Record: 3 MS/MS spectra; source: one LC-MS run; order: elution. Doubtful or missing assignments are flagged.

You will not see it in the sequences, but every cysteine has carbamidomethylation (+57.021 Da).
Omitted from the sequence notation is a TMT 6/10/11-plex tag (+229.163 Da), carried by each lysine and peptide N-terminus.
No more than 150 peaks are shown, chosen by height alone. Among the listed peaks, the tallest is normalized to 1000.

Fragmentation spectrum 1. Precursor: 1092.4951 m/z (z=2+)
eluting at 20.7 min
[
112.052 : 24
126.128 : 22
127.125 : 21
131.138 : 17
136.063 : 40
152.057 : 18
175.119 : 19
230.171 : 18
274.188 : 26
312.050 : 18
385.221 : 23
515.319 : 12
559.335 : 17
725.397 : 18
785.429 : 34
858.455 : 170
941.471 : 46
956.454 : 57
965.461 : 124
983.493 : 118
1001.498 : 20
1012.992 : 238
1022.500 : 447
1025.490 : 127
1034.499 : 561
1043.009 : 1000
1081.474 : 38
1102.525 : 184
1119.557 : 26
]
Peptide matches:
- EREVDEDS(ph)EPEREVR selected as M+1, 99%
Peak labels: 126.128 reporter ion, 127.125 reporter ion, 131.138 reporter ion, 175.119 y1, 230.171 whole tag, 274.188 y2, 385.221 y3-H2O, 515.319 b2, 559.335 y4, 785.429 y6, 858.455 b5, 983.493 y8-H3PO4, 1043.009 prec-H3PO4++, 1081.474 y8, 1102.525 b7

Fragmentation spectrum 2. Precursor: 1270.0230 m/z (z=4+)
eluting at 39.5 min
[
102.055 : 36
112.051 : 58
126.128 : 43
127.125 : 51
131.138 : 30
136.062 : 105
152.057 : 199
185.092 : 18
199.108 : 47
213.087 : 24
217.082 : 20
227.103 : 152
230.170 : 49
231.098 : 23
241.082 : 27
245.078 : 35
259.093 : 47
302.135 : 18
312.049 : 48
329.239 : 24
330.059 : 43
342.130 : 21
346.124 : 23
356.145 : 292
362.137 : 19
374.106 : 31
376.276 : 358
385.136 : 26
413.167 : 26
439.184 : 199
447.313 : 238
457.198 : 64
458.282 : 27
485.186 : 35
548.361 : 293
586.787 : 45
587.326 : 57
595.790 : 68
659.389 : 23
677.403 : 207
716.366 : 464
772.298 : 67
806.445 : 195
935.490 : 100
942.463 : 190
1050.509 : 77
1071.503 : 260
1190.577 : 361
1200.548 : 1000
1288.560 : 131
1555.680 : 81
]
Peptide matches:
- VEEEPEEEPEETAEDTTEDTEQ(deam)DEDEEMDVGTDEEEETAK selected as M+1, 55%
- VEEEPEEEPEETAEDTTEDTEQDEDEEMDVGTDEEEETAK selected as M+2, 35%
A deamidated peptide is hard to tell from a heavier isotope of the unmodified one.
Peak labels, assuming the first: 102.055 immonium E, 126.128 reporter ion, 127.125 reporter ion, 131.138 reporter ion, 199.108 int(EP-CO), 213.087 int(ET-H2O), 217.082 int(DT), 227.103 int(EP), 230.170 whole tag, 231.098 int(ET), 241.082 int(EE-H2O), 245.078 int(ED), 259.093 int(EE), 302.135 int(ETA), 329.239 b1, 346.124 int(EDT), 356.145 int(EEP), 376.276 y1, 447.313 y2, 458.282 b2, 485.186 int(EEEP), 548.361 y3, 587.326 b3, 659.389 y4-H2O, 677.403 y4, 716.366 b4, 806.445 y5, 935.490 y6, 942.463 b6, 1071.503 b7, 1200.548 b8, 1555.680 b11

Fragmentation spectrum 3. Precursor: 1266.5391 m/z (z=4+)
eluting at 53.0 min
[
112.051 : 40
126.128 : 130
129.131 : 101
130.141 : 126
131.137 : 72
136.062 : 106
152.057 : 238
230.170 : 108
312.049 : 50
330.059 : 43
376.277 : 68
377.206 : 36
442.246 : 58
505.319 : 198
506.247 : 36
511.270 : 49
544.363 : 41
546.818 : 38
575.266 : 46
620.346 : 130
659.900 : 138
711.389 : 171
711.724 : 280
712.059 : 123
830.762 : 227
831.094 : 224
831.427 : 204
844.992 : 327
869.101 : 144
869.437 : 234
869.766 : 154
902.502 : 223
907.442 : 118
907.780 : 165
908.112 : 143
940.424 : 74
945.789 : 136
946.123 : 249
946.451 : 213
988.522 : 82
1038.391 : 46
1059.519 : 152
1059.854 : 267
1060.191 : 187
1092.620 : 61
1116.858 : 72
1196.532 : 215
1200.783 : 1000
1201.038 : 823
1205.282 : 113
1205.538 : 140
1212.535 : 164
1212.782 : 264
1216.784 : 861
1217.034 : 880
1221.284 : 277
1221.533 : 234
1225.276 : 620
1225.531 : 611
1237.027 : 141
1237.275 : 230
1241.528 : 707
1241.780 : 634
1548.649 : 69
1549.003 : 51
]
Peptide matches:
- M(ox)ES(ph)EGGADDS(ph)AEEGDLLDDDDNEDRGDDQLELIKDDEK selected as M+2, 75%
- M(ox)ES(ph)EGGADDS(ph)AEEGDLLDDDDN(deam)EDRGDDQLELIKDDEK selected as M+1, 15%
A deamidated peptide is hard to tell from a heavier isotope of the unmodified one.
Peak labels, assuming the first: 126.128 reporter ion, 129.131 reporter ion, 130.141 reporter ion, 131.137 reporter ion, 230.170 whole tag, 376.277 y1, 377.206 b1, 442.246 b2-CH4SO, 505.319 y2, 506.247 b2, 546.818 y5++, 575.266 b3-H3PO4, 620.346 y3, 659.900 y7++, 711.389 y14+++, 711.724 y14+++ M+1, 712.059 y14+++ M+2, 830.762 y17+++, 831.094 y17+++ M+1, 831.427 y17+++ M+2, 844.992 y10++, 869.101 y18+++, 869.437 y18+++ M+1, 869.766 y18+++ M+2, 902.502 y11++, 907.442 y19+++, 907.780 y19+++ M+1, 908.112 y19+++ M+2, 945.789 y20+++, 946.123 y20+++ M+1, 946.451 y20+++ M+2, 988.522 y13++, 1038.391 b8-CH4SO, 1059.519 y23+++, 1059.854 y23+++ M+1, 1060.191 y23+++ M+2, 1092.620 y5, 1116.858 y25+++, 1241.528 prec-H3PO4++++, 1241.780 prec-H3PO4++++ M+1

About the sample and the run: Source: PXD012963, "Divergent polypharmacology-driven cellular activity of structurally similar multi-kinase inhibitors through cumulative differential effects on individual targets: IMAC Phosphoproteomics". The specimen is from Homo sapiens. The study compares two structurally related multi-kinase inhibitors, foretinib and cabozantinib, in lung cancer cells to explain their different anticancer activity. This dataset holds IMAC phosphoproteomics of H1155 cells treated with either drug or DMSO in duplicate, with all six samples combined in one TMT 6-plex pool and split into fractions. The proteins had been digested by trypsin. Run on Q Exactive.